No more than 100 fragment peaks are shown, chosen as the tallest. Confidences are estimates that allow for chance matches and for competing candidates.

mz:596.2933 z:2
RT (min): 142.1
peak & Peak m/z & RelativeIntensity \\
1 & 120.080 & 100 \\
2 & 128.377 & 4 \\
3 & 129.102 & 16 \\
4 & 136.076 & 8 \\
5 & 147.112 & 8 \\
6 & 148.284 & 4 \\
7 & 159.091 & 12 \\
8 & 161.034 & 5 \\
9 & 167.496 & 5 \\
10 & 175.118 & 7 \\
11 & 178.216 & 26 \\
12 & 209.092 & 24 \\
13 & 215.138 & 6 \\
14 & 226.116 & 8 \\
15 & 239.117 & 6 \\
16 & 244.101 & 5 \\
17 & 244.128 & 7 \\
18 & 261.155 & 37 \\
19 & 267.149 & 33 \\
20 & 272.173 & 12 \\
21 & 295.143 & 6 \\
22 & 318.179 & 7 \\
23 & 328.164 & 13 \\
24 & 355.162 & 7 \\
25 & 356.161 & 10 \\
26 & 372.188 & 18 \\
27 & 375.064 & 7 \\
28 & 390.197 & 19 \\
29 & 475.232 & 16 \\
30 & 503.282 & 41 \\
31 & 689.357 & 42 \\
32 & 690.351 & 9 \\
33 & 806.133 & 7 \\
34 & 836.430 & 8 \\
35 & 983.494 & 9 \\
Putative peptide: [Gln->pyro-Glu]-QPFFWLENK
Reliability: secure
Modifications: cyclisation to pyroglutamate on the N-terminus | Formula: C60H78N12O14 | Calculated monoisotopic mass: 1190.5760 Da | Precursor error: -3.4 ppm | Matched intensity: 73% | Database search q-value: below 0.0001 | Observed mass: 1190.572 Da | Order not shown by the fragments: Q1-P2
Fragment ions: 120.080 F immonium | 129.102 y1-H2O | 147.112 y1 | 159.091 W immonium | 209.092 b2 | 244.128 y2-NH3 | 261.155 y2 | 267.149 internal-FF-CO | 295.143 internal-FF | 328.164 a3 | 356.161 b3 | 372.188 y3-H2O | 390.197 y3 | 503.282 y4 | 689.357 y5 | 836.430 y6 | 983.494 y7

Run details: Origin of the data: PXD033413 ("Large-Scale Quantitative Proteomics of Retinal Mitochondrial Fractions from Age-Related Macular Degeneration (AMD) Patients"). The sample analysed here came from Homo sapiens. Conditions of this sample: material: retinal pigment epithelium, organelle-enriched fraction; clinical group: no AMD (Minnesota Grading System stage 1). Digestion protease: trypsin. These spectra were measured on Orbitrap Fusion Lumos.